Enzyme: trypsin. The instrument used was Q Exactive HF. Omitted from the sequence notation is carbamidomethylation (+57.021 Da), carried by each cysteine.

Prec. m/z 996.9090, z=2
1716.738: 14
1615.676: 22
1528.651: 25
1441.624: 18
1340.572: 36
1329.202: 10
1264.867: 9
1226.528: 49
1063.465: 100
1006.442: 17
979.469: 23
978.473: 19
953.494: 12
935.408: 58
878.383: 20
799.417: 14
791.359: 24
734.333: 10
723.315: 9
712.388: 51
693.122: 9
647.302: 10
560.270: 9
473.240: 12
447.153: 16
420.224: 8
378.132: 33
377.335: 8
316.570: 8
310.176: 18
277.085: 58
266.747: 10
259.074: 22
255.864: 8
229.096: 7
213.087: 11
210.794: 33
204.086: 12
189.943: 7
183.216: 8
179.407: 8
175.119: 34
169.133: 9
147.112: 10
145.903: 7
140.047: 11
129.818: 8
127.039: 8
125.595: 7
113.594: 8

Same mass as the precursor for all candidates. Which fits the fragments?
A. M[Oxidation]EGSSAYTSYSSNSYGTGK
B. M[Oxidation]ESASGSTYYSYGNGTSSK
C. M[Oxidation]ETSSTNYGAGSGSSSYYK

Selected: C, M[Oxidation]ETSSTNYGAGSGSSSYYK. b and y ions with a match: 4 for A, 5 for B and 19 for C.

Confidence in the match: 99%
Ion assignments: y1 (147.112) | b2-CH4SO (213.087) | b2-H2O (259.074) | b2 (277.085) | y2 (310.176) | b3 (378.132) | b4-H2O (447.153) | y3 (473.240) | y4 (560.270) | y5 (647.302) | y6 (734.333) | y7 (791.359) | y8 (878.383) | y9 (935.408) | y10 (1006.442) | y11 (1063.465) | y12 (1226.528) | y13 (1340.572) | y14 (1441.624) | y15 (1528.651) | y16 (1615.676) | y17 (1716.738)